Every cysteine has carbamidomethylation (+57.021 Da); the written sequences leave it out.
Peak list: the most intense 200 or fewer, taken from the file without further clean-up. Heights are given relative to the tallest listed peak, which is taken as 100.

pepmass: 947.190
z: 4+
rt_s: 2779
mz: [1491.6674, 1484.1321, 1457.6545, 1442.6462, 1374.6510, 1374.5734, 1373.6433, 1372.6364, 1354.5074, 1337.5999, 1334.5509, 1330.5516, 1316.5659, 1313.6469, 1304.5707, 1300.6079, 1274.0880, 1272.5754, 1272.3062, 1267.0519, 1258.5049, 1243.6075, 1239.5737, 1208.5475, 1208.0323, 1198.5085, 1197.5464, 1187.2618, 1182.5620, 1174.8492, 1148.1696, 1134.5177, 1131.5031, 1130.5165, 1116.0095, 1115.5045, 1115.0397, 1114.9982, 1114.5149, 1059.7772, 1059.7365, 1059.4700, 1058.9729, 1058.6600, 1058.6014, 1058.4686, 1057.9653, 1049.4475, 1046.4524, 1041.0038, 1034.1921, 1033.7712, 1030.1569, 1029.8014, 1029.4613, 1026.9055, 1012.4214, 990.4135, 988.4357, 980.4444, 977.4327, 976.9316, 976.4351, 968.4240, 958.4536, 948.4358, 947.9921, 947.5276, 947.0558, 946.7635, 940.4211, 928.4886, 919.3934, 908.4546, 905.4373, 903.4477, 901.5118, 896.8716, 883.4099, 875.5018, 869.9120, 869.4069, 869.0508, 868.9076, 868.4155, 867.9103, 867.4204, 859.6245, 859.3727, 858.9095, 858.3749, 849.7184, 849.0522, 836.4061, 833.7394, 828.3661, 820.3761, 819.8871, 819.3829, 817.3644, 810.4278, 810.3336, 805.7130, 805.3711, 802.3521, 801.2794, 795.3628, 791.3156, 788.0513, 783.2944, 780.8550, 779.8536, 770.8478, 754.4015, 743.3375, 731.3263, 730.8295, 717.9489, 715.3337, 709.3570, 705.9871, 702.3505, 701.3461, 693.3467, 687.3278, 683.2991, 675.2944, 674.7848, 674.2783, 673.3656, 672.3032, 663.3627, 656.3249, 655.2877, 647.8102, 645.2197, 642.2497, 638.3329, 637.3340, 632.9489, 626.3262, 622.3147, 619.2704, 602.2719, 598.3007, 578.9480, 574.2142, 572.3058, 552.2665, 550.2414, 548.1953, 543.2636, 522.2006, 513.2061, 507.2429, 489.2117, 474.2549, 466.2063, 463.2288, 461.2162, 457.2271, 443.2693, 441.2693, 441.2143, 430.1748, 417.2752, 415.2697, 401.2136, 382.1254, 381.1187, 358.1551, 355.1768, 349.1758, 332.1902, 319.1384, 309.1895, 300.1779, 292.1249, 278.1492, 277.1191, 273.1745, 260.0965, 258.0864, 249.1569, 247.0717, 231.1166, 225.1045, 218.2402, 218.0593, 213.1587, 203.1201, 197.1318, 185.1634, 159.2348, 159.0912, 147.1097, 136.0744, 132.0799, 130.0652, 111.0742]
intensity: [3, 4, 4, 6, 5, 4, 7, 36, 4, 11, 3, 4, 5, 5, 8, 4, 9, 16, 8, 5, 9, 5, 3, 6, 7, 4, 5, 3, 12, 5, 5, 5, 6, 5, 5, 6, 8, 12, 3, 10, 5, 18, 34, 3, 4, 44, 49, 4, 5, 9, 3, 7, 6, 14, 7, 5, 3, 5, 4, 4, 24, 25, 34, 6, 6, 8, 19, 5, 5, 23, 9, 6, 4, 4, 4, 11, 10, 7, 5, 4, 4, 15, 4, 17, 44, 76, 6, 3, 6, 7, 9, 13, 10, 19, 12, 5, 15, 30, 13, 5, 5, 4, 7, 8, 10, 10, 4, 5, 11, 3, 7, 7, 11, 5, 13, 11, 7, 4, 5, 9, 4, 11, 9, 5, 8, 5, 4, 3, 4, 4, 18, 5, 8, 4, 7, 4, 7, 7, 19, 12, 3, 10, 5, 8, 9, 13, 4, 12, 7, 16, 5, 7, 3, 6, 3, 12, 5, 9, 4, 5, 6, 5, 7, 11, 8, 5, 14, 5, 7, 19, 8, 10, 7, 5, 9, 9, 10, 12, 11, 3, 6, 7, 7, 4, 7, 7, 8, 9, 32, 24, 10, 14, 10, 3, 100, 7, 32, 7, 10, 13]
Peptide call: VLMVEEPSMNLEWLYGCPPPYHTFEEPVYMK (prob. 90%)
PTMs: only the fixed ones | Formula: C175H253N37O49S4 | Intensity explained: 41% | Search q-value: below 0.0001 | From protein: Cytochrome c oxidase subunit 1 (MT-CO1, P00395) | Residues: 482-512 | Precursor neutral mass: 3784.731 Da | Order not shown by the fragments: V1-L2, P7-N10, G16-C17, P20-E26, P27-V28
Fragment ions:
| m/z | ion |
|---|---|
| 159.09 | immonium W |
| 867.91 | y(14)^2 |
| 1057.97 | y(17)^2 |
| 1058.47 | y(17)^2 iso1 |
| 868.42 | y(14)^2 iso1 |
| 1372.64 | b(12) |
| 1058.97 | y(17)^2 iso2 |
| 976.44 | y(16)^2 |
| 136.07 | immonium Y |
| 976.93 | y(16)^2 iso1 |
| 977.43 | y(16)^2 iso2 |
| 213.16 | b(2) |
| 637.33 | y(5) |
| 381.12 | int YGC |
| 672.30 | int PSMNLE |
| 1059.47 | y(17)^2 iso3 |
| 415.27 | a(4) |
| 578.95 | y(14)^3 |
| 743.34 | y(18)^3 |
| 819.38 | y(13)^2 |
| 572.31 | b(5) |
| 278.15 | y(2) |
| 770.85 | y(12)^2 |
| 441.21 | y(3) |
| 185.16 | a(2) |
| 701.35 | b(6) |
| 430.17 | int PSMN |
| 805.37 | y(19)^3 |
| 1373.64 | b(12) iso1 |
| 382.13 | int YGC iso1 |
| 638.33 | y(5) iso1 |
| 805.71 | y(19)^3 iso1 |
| 858.91 | y(14)-H2O^2 |
| 147.11 | y(1) |
| 867.42 | b(8)-H2O |
| 1442.65 | y(23)-NH3^2 |
| 1374.65 | b(12) iso2 |
| 1243.61 | b(11) |
| 1148.17 | y(28)^3 |
| 443.27 | b(4) |
| 1130.52 | b(10) |
| 463.23 | int WLY |
| 1049.45 | y(17)-NH3^2 |
| 1114.51 | y(18)^2 |

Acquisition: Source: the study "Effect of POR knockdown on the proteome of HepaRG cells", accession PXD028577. The specimen is from Homo sapiens. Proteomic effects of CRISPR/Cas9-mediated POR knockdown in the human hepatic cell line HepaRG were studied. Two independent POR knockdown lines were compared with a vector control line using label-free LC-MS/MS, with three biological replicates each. Experimental condition: strain: HepaRG; material: differentiated HepaRG cells; genotype: vector control. The proteins were cleaved with trypsin. MS used: 6550 iFunnel Q-TOF LC/MS.